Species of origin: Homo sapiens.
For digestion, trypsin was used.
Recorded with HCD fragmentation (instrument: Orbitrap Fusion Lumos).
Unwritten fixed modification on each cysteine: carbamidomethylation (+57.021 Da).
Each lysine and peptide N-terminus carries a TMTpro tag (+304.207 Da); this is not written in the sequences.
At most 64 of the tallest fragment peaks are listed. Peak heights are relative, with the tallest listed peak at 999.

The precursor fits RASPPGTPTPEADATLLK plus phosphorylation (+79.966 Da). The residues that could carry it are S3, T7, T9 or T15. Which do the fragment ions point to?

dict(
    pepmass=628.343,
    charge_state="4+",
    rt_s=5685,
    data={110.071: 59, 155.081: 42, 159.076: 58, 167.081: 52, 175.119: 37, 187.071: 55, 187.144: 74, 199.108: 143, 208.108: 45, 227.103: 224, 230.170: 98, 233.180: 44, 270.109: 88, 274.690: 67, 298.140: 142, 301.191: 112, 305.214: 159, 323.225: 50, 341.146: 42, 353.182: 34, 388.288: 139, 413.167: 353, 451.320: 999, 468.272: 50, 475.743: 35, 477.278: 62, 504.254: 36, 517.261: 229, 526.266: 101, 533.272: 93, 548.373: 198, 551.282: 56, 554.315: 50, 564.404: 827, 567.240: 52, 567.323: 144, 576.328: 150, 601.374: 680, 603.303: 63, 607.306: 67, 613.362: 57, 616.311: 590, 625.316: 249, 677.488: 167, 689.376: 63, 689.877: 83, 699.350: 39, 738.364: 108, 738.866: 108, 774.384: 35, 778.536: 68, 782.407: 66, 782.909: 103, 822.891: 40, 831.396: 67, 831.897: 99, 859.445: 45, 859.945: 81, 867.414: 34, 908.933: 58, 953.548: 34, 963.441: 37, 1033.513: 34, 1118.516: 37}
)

The location is S3: RAS[+79.9663]PPGTPTPEADATLLK. On the basis of b6^2+ at 475.743 and b3 at 699.350, the site that fits is S3, not T7. Ion evidence (b6^2+ at 475.743, b7^2+ at 526.266 and b3 at 699.350) fits S3, not T9. Checked against b7^2+ at 526.266, b9^2+ at 625.316 and b11^2+ at 738.364: S3 fits, no fit for T15.

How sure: 99%
Ion assignments: 451.320 = y1 | 564.404 = y2 | 677.488 = y3 | 778.536 = y4 | 699.350 = b3 | 475.743 = b6^2+ | 526.266 = b7^2+ | 625.316 = b9^2+ | 738.364 = b11^2+ | 831.396 = b13^2+ | 601.374 = b3-98 | 301.191 = b3-98^2+ | 953.548 = b7-98 | 1033.513 = b7-18 | 477.278 = b7-98^2+ | 517.261 = b7-18^2+ | 576.328 = b9-98^2+ | 616.311 = b9-18^2+ | 689.376 = b11-98^2+ | 782.407 = b13-98^2+ | 908.933 = b15-17^2+ | 155.081 = internal PG | 159.076 = internal GT | 187.071 = internal AD | 199.108 = internal TP | 227.103 = internal PE | 298.140 = internal PEA | 353.182 = internal PPGT | 413.167 = internal PEAD | 551.282 = internal PPGTPT | 305.214 = intact tag | 689.877 = b11-98^2+ isotope | 738.866 = b11^2+ isotope | 782.909 = b13-98^2+ isotope | 831.897 = b13^2+ isotope